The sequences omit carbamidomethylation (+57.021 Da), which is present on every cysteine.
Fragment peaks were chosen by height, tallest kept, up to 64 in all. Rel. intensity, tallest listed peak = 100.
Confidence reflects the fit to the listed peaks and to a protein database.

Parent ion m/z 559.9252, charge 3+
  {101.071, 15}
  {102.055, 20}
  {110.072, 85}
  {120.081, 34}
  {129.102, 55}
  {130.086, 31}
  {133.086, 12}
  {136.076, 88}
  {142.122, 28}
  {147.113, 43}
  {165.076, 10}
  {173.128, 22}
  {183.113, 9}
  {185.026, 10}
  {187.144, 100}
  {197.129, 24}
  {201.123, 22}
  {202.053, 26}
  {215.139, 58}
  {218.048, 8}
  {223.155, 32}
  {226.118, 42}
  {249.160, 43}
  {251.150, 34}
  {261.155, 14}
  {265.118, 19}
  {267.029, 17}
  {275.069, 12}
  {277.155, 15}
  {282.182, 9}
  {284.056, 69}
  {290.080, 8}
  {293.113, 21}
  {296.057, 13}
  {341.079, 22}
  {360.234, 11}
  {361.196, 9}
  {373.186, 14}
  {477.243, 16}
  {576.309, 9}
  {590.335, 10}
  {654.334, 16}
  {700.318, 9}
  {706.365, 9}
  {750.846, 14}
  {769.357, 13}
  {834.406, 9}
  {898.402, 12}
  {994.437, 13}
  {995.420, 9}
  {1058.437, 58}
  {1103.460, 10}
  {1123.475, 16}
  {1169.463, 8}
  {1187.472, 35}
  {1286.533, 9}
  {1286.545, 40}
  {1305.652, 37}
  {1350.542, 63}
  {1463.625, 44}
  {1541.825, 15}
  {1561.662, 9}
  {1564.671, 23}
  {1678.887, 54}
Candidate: ITLYECEDFM(ox)GRK - 99%
PTMs: oxidation on M10 | Formula: C72H112N18O24S2 | Intensity explained: 50% | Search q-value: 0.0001 | Taxon: Danio rerio
Peak annotations:
  {101.071, 15} unassigned
  {102.055, 20} Imm-E
  {110.072, 85} unassigned
  {120.081, 34} Imm-F
  {129.102, 55} y1-H2O+
  {130.086, 31} y1-NH3+
  {133.086, 12} unassigned
  {136.076, 88} Imm-Y
  {142.122, 28} unassigned
  {147.113, 43} y1+
  {165.076, 10} unassigned
  {173.128, 22} unassigned
  {183.113, 9} unassigned
  {185.026, 10} unassigned
  {187.144, 100} a2+
  {197.129, 24} b2-H2O+
  {201.123, 22} unassigned
  {202.053, 26} unassigned
  {215.139, 58} b2+
  {218.048, 8} unassigned
  {223.155, 32} unassigned
  {226.118, 42} unassigned
  {249.160, 43} unassigned
  {251.150, 34} unassigned
  {261.155, 14} unassigned
  {265.118, 19} unassigned
  {267.029, 17} unassigned
  {275.069, 12} unassigned
  {277.155, 15} unassigned
  {282.182, 9} unassigned
  {284.056, 69} unassigned
  {290.080, 8} unassigned
  {293.113, 21} unassigned
  {296.057, 13} unassigned
  {341.079, 22} unassigned
  {360.234, 11} y3+
  {361.196, 9} unassigned
  {373.186, 14} unassigned
  {477.243, 16} unassigned
  {576.309, 9} unassigned
  {590.335, 10} y5-CH4SO+
  {654.334, 16} y5+
  {700.318, 9} unassigned
  {706.365, 9} unassigned
  {750.846, 14} unassigned
  {769.357, 13} y6+
  {834.406, 9} y7-CH4SO+
  {898.402, 12} y7+
  {994.437, 13} y8-CH4SO+
  {995.420, 9} unassigned
  {1058.437, 58} y8+
  {1103.460, 10} unassigned
  {1123.475, 16} y9-CH4SO+
  {1169.463, 8} y9-H2O+
  {1187.472, 35} y9+
  {1286.533, 9} unassigned
  {1286.545, 40} y10-CH4SO+
  {1305.652, 37} unassigned
  {1350.542, 63} y10+
  {1463.625, 44} y11+
  {1541.825, 15} unassigned
  {1561.662, 9} unassigned
  {1564.671, 23} y12+
  {1678.887, 54} unassigned

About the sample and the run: The biological material was derived from Danio rerio. Recorded for this sample: material: larval heads. Proteolysis was carried out with trypsin. The mass spectrometer was Q Exactive. Fragment m/z values are singly charged equivalents where a charge could be assigned, and as recorded otherwise.